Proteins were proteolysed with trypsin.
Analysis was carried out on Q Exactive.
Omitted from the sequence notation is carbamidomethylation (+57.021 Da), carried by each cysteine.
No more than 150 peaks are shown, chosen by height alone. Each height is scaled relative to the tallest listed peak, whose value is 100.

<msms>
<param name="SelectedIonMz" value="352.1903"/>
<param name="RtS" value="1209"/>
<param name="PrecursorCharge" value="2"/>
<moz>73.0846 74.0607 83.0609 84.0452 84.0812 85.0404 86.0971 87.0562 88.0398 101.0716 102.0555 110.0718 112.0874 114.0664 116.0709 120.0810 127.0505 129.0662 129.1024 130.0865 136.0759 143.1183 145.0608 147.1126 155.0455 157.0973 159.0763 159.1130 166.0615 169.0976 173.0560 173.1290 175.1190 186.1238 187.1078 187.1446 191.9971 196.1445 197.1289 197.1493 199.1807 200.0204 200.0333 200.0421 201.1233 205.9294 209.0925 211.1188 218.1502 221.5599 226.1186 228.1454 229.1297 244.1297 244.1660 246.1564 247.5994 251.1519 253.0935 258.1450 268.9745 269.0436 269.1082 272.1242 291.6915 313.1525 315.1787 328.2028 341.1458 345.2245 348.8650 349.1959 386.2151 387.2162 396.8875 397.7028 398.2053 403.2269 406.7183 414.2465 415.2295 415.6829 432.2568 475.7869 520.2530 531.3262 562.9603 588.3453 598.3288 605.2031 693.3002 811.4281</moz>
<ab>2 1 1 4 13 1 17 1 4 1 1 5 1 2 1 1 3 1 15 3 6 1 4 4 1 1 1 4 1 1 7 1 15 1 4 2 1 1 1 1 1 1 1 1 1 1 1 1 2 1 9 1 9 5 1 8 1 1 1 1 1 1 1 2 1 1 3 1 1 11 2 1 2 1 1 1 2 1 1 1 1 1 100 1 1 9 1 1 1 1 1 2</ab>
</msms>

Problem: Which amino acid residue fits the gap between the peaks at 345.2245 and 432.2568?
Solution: Between the peaks lies a gap of 87.0323, matching serine (S), for which the residue mass is 87.0320.

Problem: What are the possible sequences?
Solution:
#1 DGVSVAR: 99%

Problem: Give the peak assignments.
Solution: 88.0398 [a1], 112.0874 [immonium R-NH3], 129.1024 [GV-CO internal], 145.0608 [a2], 155.0455 [b2-H2O], 157.0973 [GV internal], 159.1130 [VS-CO internal], 169.0976 [VS-H2O internal], 173.0560 [b2], 175.1190 [y1], 187.1078 [VS internal], 228.1454 [y2-H2O], 229.1297 [y2-NH3], 244.1297 [a3], 246.1564 [y2], 258.1450 [SVA internal], 272.1242 [b3], 341.1458 [b4-H2O], 345.2245 [y3], 414.2465 [y4-H2O], 415.2295 [y4-NH3], 432.2568 [y4], 531.3262 [y5], 588.3453 [y6]

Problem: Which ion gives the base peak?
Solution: It is y4 at m/z 432.2568: the last 4 residues (SVAR), charge 1+.

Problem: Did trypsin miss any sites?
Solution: Zero.